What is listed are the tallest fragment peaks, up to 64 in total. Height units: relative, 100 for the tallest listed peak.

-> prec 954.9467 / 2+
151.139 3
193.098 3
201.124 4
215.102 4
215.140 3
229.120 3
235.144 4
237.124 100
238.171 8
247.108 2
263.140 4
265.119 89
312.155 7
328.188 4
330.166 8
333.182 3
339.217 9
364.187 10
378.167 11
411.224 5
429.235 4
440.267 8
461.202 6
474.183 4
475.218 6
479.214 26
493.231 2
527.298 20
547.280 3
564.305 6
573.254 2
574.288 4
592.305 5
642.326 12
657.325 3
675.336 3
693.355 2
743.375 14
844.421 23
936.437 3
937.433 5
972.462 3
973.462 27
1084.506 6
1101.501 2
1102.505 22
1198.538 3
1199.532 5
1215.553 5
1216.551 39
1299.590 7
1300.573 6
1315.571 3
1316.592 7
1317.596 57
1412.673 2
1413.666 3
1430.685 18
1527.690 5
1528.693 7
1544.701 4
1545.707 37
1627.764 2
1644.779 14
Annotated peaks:
| m/z | ion |
|---|---|
| 151.139 | y1 |
| 238.171 | y2 |
| 339.217 | y3 |
| 440.267 | y4 |
| 527.298 | y5 |
| 642.326 | y6 |
| 743.375 | y7 |
| 844.421 | y8 |
| 973.462 | y9 |
| 1102.505 | y10 |
| 1216.551 | y11 |
| 1317.596 | y12 |
| 1430.685 | y13 |
| 1545.707 | y14 |
| 1644.779 | y15 |
| 265.119 | b2 |
| 364.187 | b3 |
| 479.214 | b4 |
| 592.305 | b5 |
| 936.437 | b8 |
| 1084.506 | y10-H2O |
| 1198.538 | y11-H2O |
| 1199.532 | y11-NH3 |
| 1299.590 | y12-H2O |
| 1300.573 | y12-NH3 |
| 1412.673 | y13-H2O |
| 1413.666 | y13-NH3 |
| 1527.690 | y14-H2O |
| 1528.693 | y14-NH3 |
| 1627.764 | y15-NH3 |
| 247.108 | b2-H2O |
| 461.202 | b4-H2O |
| 574.288 | b5-H2O |
| 675.336 | b6-H2O |
| 237.124 | a2 |
| 564.305 | a5 |
| 201.124 | DL-CO internal |
| 215.102 | VD internal |
| 215.140 | LT internal |
| 229.120 | DL internal |
| 235.144 | YV-CO internal |
| 263.140 | YV internal |
| 312.155 | DLT-H2O internal |
| 328.188 | VDL internal |
| 330.166 | DLT internal |
| 378.167 | YVD internal |
| 429.235 | VDLT internal |
| 474.183 | TNEE internal |
Match: TYVDLTNEETTDSTTSK(+4)
Confidence: 99%
Modified residues: a SILAC label on K17
Monoisotopic mass: 1907.8786 Da
Precursor mass error: +0.1 ppm
Protein match: Tyrosyl-DNA phosphodiesterase 2 (TDP2, O95551)
Position in protein: 83-99
Species: Homo sapiens

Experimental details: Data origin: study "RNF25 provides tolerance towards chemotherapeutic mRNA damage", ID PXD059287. The analysed material came from Homo sapiens. Recorded for this sample: strain: HAP1; material: cells; dose: 5 µM; time: 4 hours; extract: diGly (ubiquitin remnant) peptide enrichment. Digestion was done with trypsin. Mass spectrometer: Q Exactive Plus. Fragmentation method: HCD.